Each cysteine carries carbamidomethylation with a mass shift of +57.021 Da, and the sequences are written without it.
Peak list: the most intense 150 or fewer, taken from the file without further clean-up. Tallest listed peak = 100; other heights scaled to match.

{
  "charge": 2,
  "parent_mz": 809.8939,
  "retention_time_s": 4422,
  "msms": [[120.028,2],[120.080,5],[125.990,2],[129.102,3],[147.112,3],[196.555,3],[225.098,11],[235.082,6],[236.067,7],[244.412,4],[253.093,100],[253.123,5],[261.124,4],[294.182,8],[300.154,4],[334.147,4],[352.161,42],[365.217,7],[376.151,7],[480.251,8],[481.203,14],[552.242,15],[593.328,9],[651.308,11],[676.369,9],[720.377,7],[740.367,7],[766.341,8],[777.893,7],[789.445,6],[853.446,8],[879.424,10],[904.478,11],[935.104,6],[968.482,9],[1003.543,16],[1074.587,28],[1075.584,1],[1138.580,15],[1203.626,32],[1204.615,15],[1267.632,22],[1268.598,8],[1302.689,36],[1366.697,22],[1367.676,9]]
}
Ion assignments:
147.112,y1 +K
294.182,y2 +F
365.217,y3 +A
480.251,y4 +D
593.328,y5 +L
740.367,y6 +M[+15.9949]
853.446,y7 +I
968.482,y8 +D
1138.580,y10 +AV
1267.632,y11 +E
1366.697,y12 +V
253.093,b2 +DH
352.161,b3 +V
481.203,b4 +E
552.242,b5 +A
651.308,b6 +V
766.341,b7 +D
879.424,b8 +I
129.102,y1-18
676.369,y6-64
789.445,y7-64
904.478,y8-64
1003.543,y9-64
1074.587,y10-64
1203.626,y11-64
1302.689,y12-64
235.082,b2-18
334.147,b3-18
225.098,a2
777.893,parent-64^2+
261.124,internal-IM[+15.9949]
300.154,internal-VEA
376.151,internal-DIM[+15.9949]
120.080,imm(F)
1075.584,y10-64 isotope
First choice: DHVEAVDIM[+15.9949]LDAFK
Probability correct: 99%
Modified residues: oxidation on M9
Elemental formula: C71H111N17O24S
Monoisotopic mass: 1617.7709 Da
Share of listed intensity explained: 88%
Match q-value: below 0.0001
Taxon: Staphylococcus aureus
Order not shown by the fragments: D1-H2

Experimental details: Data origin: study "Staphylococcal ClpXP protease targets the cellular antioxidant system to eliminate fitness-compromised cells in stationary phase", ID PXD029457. The sample originates from Staphylococcus aureus. The study asks how Staphylococcus aureus maintains population fitness in stationary phase after growth with excess glucose, proposing that acetate-induced protein damage triggers ClpXP-dependent cell death by degrading antioxidant capacity. Proteomes of a clpP mutant and wild type were compared in stationary phase, with three biological replicates per group. The enzyme used for digestion was trypsin. The measurements were made on Orbitrap Fusion Lumos.